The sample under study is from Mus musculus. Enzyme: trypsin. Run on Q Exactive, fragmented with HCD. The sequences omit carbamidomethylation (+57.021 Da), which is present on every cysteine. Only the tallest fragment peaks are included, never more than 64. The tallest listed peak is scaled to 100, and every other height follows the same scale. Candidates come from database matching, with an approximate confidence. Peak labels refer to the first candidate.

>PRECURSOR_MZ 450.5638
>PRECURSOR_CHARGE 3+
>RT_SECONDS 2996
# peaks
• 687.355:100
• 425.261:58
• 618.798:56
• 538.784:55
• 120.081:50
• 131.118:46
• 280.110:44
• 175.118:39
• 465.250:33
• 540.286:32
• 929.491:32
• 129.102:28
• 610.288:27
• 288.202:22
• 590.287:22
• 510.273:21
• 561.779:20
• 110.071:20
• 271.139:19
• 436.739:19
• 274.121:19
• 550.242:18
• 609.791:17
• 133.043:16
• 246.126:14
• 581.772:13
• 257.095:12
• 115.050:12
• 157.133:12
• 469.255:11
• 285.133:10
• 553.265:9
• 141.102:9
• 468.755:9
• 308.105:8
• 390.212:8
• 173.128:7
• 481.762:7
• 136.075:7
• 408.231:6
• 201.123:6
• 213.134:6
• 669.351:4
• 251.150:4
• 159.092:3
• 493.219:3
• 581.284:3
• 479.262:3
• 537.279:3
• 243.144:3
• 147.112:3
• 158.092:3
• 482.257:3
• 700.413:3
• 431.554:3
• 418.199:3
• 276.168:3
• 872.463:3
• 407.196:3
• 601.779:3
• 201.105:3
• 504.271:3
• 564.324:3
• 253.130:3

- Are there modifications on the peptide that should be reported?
  Yes. Modification list: a diglycine remnant of ubiquitin on K4.

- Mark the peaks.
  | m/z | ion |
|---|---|
| 175.12 | y1 |
| 288.20 | y2 |
| 425.26 | y3 |
| 213.13 | y3++ |
| 540.29 | y4 |
| 687.36 | y5 |
| 929.49 | y6 |
| 465.25 | y6++ |
| 538.78 | y7++ |
| 618.80 | y8++ |
| 274.12 | b2 |
| 158.09 | y1-NH3 |
| 408.23 | y3-NH3 |
| 669.35 | y5-H2O |
| 609.79 | y8-H2O++ |
| 610.29 | y8-NH3++ |
| 246.13 | a2 |
| 251.15 | HL internal |
| 280.11 | CF-CO internal |
| 308.11 | CF internal |
| 390.21 | FK(gg) internal |
| 537.28 | FK(gg)F internal |
| 550.24 | CFK(gg) internal |
| 110.07 | imm(H) |
| 120.08 | imm(F) |
| 133.04 | imm(C(cam)) |

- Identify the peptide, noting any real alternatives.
  ICFK(gg)FDHLR
Estimated confidence: 99%

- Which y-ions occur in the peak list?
  y1, y2, y3, y4, y5, y6, y7 and y8.